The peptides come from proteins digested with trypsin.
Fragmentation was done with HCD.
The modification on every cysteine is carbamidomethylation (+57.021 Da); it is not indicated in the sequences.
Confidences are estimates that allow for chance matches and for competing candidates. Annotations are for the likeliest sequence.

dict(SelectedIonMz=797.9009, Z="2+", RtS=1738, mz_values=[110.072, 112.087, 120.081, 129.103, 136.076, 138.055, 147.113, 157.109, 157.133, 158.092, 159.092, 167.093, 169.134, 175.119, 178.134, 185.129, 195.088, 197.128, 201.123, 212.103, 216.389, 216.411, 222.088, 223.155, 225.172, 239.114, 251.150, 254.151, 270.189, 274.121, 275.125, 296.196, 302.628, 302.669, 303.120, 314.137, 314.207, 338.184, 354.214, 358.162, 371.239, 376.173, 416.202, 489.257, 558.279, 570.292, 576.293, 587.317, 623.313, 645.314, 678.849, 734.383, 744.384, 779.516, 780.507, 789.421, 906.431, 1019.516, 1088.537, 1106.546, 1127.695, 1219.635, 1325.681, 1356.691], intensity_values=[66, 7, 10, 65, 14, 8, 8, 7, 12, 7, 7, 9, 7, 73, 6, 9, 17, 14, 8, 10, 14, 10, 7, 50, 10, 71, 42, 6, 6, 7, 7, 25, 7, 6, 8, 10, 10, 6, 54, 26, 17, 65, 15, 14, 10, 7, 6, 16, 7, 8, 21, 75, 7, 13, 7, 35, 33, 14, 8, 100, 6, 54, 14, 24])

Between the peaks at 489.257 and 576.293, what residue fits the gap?
Difference 87.036, in line with serine (S) (residue mass 87.032).

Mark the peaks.
y10 (1106.546) | y6 (734.383) | y1 (175.119) | b2 (239.114) | Imm-H (110.072) | b3 (376.173) | y11 (1219.635) | internal-HI-CO (223.155) | internal-HI (251.150) | y8 (906.431) | b3-H2O (358.162) | internal-ISI-H2O (296.196) | y12 (1356.691) | y12²⁺ (678.849) | y5 (587.317) | y7-H2O²⁺ (416.202) | y9 (1019.516) | b4 (489.257) | Imm-F (120.081) | internal-ISI (314.207) | b5-H2O (558.279) | internal-IS (201.123) | y10-H2O (1088.537) | internal-HH (275.125) | y5-NH3 (570.292) | y1-NH3 (158.092) | y1-H2O (157.109) | Imm-R-NH3 (112.087) | b5 (576.293) | internal-HIS (338.184)

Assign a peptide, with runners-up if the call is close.
THHISIGDFPSIDR, very high, 99%

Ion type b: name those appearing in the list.
b2, b3, b4 and b5.

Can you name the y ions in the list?
y1, y5, y6, y8, y9, y10, y11 and y12.